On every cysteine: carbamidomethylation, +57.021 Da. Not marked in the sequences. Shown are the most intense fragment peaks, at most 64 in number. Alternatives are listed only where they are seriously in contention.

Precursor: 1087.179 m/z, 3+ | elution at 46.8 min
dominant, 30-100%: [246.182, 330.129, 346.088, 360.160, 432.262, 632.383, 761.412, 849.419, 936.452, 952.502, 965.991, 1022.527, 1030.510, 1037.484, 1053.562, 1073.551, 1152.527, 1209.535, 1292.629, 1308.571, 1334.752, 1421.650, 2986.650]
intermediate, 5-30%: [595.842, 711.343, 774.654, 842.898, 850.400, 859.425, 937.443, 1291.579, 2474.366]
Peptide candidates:
1) MDLVGNVYDSDVIIVDDMIDTSGTLCEAAK, probability 60%
Neutral mass: 3258.515 Da
Peak labels: internal-VDD at 330.129, b(3)+ at 360.160, b(7)-H2O+ at 711.343, y(8)+ at 849.419, y(9)+ at 936.452, y(10)+ at 1037.484, y(11)+ at 1152.527, b(12)+ at 1308.571, b(13)+ at 1421.650

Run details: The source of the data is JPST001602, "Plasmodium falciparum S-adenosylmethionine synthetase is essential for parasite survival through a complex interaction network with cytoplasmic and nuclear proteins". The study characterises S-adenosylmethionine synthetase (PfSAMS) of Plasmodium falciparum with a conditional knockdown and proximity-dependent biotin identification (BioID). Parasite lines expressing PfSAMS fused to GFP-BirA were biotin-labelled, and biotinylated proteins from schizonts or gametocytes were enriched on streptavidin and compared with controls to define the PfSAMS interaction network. Conditions of this sample: organism: Plasmodium falciparum; strain: NF54; extract: streptavidin pull-down of biotinylated proteins; method: nanoLC-MS/MS Orbitrap Exploris 480 DDA positive mode. The protein sample was treated with trypsin for digestion. Acquired with HCD fragmentation.